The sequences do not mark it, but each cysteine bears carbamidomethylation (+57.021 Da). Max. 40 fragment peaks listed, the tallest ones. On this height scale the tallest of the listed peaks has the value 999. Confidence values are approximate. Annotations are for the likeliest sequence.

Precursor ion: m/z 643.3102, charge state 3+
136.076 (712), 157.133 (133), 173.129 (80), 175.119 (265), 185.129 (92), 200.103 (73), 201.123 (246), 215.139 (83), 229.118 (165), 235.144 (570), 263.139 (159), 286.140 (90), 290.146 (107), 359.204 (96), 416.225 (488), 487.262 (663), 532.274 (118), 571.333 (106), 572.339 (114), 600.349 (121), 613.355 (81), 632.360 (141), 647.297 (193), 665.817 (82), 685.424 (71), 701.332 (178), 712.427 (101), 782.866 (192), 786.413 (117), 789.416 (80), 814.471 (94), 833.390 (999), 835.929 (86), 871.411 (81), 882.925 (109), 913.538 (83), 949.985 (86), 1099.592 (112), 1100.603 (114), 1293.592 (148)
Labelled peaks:
m/z 833.390: y15++
m/z 136.076: immonium Y
m/z 235.144: a2
m/z 175.119: y1
m/z 201.123: internal VT
m/z 782.866: y14++
m/z 701.332: y13++
m/z 263.139: b2
m/z 532.274: y4
m/z 882.925: y16++
m/z 290.146: y2
m/z 665.817: y12++
m/z 173.129: internal VT-CO
m/z 789.416: y7
Peptide: YVTYAVFTGDASVLEDR plus a sodium ion in place of a proton (+21.982 Da), site not determined
Confidence: 90%
Lower-ranked matches: none close
Precursor neutral mass: 1926.909 Da

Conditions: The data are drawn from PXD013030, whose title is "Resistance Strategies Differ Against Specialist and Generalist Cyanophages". Experimental condition: organism: Synechococcus; treatment: cyanophage infection. The peptides come from proteins digested with trypsin. Run on Q Exactive, fragmented with HCD.